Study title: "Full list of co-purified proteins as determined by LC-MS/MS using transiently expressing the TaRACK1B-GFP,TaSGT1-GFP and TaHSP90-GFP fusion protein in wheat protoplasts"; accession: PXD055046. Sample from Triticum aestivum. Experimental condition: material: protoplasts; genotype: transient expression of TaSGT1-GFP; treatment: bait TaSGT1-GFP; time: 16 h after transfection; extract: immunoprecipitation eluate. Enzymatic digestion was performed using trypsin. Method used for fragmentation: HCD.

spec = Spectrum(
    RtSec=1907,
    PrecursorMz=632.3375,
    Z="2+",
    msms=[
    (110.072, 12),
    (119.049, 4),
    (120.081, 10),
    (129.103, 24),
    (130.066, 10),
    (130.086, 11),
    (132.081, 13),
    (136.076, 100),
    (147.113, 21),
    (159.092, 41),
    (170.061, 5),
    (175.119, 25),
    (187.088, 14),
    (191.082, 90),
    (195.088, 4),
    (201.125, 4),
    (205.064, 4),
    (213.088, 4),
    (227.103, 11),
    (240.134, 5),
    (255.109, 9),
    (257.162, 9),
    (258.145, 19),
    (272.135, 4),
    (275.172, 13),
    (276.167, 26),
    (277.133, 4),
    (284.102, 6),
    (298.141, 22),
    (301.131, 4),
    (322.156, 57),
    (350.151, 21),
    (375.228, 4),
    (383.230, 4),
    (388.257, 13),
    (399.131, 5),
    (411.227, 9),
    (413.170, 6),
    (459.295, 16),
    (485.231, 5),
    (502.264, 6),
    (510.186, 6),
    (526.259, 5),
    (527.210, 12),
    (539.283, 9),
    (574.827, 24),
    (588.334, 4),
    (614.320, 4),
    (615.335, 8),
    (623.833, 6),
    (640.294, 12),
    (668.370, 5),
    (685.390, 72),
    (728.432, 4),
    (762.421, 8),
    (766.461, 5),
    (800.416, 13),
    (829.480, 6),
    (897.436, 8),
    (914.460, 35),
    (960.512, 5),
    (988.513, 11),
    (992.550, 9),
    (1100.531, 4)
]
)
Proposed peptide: DRYTLLPETR
Confidence: 0.99
Modified residues: none
Monoisotopic mass: 1262.6619 Da
Precursor error: -1.1 ppm
Share of listed intensity explained: 26%
Bond coverage: 7 of 9
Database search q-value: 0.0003
Interpreted peaks:
Imm-Y: 136.076
y1: 175.119
b2-NH3: 255.109
b2: 272.135
y2: 276.167
y4: 502.264
y9++: 574.827
p-NH3++: 623.833
y6: 728.432
b6: 762.421
y7: 829.480
a8: 960.512
b8: 988.513
y8: 992.550
Looks chimeric with: YWNDPEALQK [z=2] - y1 147.113, y2 275.172, b2 350.151, y3 388.257, y4 459.295, y5 588.334, y6 685.390, y7 800.416, y8 914.460